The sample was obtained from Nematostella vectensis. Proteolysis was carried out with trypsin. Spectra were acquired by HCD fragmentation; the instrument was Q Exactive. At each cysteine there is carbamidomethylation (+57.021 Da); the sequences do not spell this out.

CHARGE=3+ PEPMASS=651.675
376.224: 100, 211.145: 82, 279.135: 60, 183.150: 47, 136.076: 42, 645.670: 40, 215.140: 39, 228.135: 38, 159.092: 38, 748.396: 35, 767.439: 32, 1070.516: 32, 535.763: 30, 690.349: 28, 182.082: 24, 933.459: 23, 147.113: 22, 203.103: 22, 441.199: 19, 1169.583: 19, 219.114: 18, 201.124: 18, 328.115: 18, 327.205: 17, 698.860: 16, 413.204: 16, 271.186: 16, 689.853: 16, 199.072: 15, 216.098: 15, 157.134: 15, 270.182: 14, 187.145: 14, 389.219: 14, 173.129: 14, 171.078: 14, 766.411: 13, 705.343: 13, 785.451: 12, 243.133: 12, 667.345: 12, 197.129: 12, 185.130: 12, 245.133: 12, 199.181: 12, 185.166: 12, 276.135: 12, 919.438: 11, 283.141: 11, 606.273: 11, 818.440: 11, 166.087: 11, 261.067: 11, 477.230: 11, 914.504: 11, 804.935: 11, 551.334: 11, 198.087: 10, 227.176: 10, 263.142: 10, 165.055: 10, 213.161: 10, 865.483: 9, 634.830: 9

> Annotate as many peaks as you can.
y1 +K: 147.113
y4 +NSE: 477.230
y5 +E: 606.273
y6 +V: 705.343
y8 +DL: 933.459
y9 +H: 1070.516
y9++: 535.763
y10 +V: 1169.583
y11++ +V: 634.830
y12++ +Q: 698.860
y13++ +V: 748.396
y14++ +I: 804.935
b2 +QS: 216.098
y12-H2O++: 689.853
y12-NH3++: 690.349
b2-H2O: 198.087
b2-NH3: 199.072
b3-NH3: 328.115
b4-NH3: 441.199
b6-H2O: 667.345
b7-H2O: 766.411
b8-H2O: 865.483
prec-H2O+++: 645.670
int. VQV: 327.205

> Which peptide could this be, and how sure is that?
{"QSEIVQVVHDLVENSEK": 0.99}

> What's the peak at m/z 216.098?
m/z 216.098 is labelled b2, which refers to the first 2 residues (QS), charge 1+.

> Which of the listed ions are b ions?
b2.

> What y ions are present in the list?
y1, y4, y5, y6, y8, y9, y10, y11, y12, y13 and y14.